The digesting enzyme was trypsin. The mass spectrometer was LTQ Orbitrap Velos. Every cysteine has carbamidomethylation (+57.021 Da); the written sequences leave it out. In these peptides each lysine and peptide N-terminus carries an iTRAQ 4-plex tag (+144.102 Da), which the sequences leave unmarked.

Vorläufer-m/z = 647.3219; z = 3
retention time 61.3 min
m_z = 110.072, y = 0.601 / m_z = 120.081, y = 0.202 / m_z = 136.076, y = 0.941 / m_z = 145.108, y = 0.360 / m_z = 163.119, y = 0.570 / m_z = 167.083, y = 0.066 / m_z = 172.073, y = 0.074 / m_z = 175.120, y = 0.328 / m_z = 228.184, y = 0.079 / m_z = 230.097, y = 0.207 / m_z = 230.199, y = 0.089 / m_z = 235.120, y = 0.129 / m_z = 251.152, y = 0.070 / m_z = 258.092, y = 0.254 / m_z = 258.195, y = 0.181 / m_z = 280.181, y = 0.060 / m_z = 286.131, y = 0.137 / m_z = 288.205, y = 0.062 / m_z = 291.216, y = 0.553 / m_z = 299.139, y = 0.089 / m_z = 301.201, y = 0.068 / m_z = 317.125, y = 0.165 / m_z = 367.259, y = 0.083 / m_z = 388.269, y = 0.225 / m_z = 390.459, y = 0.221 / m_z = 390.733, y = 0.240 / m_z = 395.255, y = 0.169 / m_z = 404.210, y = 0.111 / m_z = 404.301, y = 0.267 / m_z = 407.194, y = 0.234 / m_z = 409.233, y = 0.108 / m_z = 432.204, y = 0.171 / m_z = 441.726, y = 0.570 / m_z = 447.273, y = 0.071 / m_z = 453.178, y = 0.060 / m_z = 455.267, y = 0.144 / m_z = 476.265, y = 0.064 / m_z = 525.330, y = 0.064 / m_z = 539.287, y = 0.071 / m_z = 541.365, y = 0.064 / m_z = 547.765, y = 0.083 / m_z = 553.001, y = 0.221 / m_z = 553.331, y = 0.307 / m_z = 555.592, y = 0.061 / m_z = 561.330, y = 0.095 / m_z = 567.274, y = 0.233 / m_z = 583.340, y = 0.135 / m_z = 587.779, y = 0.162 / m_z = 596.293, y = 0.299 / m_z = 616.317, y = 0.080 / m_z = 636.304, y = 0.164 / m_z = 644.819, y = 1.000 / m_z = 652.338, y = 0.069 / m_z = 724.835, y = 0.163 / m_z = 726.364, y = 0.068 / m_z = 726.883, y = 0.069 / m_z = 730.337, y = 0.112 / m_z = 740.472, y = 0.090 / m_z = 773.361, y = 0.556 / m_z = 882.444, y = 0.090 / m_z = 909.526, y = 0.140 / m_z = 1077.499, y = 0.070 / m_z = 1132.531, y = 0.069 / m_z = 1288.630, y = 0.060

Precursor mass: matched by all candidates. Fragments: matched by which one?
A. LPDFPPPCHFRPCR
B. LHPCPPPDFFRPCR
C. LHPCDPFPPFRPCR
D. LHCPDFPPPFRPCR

Option: B; peptide: LHPCPPPDFFRPCR.

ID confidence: firm, 99%
Fragment annotation:
* 110.072 = imm. H
* 120.081 = imm. F
* 145.108 = tag ion
* 175.120 = y1
* 230.097 = int PC-28
* 230.199 = a1
* 235.120 = int HP
* 258.092 = int PC
* 258.195 = b1
* 367.259 = a2
* 395.255 = b2
* 407.194 = int PPPD
* 432.204 = y3
* 441.726 = y6^2
* 547.765 = y8^2
* 587.779 = y9-17^2
* 596.293 = y9^2
* 636.304 = y10-17^2
* 644.819 = y10^2
* 652.338 = b4
* 724.835 = y11^2
* 773.361 = y12^2
* 882.444 = y6
* 1077.499 = y8-17
* 1288.630 = y10